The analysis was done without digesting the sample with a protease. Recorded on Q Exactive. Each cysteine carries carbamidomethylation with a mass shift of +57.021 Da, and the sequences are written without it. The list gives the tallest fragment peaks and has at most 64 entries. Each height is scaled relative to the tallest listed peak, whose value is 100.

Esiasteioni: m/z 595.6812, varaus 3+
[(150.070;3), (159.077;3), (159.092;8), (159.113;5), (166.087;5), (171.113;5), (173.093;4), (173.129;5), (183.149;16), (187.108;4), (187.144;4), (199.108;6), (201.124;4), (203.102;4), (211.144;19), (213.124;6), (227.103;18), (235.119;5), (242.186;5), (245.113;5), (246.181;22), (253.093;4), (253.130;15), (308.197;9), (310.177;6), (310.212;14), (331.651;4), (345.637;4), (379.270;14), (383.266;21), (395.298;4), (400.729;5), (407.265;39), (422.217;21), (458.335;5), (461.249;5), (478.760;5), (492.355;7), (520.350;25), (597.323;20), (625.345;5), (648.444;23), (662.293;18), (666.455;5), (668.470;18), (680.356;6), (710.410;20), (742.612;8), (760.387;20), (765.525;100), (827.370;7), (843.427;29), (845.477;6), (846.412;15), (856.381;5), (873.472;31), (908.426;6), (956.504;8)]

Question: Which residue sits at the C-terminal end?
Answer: It is valine (V).

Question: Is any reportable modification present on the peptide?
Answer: Yes: oxidation on M8.

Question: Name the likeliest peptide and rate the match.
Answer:
  LPKEELYM[Oxidation]PPLVIKV | 0.99

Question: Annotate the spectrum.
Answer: 765.53: y7; 407.27: internal PPLV; 873.47: b7; 520.35: internal PPLVI; 648.44: internal PPLVIK; 246.18: y2; 383.27: y7^2; 597.32: b5; 760.39: internal PKEELY; 710.41: b6; 211.14: b2; 668.47: y6; 183.15: a2; 310.21: internal PLV; 308.20: internal PPL; 956.50: b8-CH4SO; 845.48: a7; 458.34: y4

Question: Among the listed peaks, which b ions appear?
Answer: b2, b5, b6 and b7.

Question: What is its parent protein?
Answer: Myoferlin (Myof, Q69ZN7, Mus musculus), residues 1350 to 1364.

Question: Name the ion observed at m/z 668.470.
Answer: m/z 668.470 is due to y6, that is, the last 6 residues (PLVIKV), charge 1+.